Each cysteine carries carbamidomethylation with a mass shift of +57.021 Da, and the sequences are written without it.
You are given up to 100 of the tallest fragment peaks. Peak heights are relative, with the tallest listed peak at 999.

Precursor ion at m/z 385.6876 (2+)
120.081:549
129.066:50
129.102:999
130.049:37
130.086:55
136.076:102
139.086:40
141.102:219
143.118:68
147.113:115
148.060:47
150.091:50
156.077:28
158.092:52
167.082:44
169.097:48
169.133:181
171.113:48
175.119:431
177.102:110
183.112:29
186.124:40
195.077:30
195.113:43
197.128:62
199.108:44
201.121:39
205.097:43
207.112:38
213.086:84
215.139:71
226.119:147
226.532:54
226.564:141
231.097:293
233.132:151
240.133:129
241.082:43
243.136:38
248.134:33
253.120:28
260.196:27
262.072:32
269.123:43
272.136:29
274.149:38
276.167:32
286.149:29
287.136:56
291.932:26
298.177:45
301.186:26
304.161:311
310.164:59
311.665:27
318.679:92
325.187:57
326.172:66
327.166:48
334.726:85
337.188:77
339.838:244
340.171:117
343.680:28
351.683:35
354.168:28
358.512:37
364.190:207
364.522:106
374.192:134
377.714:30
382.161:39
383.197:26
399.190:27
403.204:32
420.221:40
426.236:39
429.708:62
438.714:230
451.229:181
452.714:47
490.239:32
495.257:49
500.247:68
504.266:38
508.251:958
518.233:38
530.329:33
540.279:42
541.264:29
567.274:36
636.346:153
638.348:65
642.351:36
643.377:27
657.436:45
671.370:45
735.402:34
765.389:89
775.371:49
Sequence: not identified
Neutral mass: 769.361 Da

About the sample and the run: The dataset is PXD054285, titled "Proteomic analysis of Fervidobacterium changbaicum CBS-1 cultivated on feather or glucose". The sample is from Fervidobacterium changbaicum. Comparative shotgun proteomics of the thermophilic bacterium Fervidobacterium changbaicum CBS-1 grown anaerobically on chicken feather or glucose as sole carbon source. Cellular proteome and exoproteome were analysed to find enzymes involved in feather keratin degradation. Sample details: strain: CBS-1; genome: CP026721. Proteins were cut into peptides with trypsin. The data come from Orbitrap Exploris 480.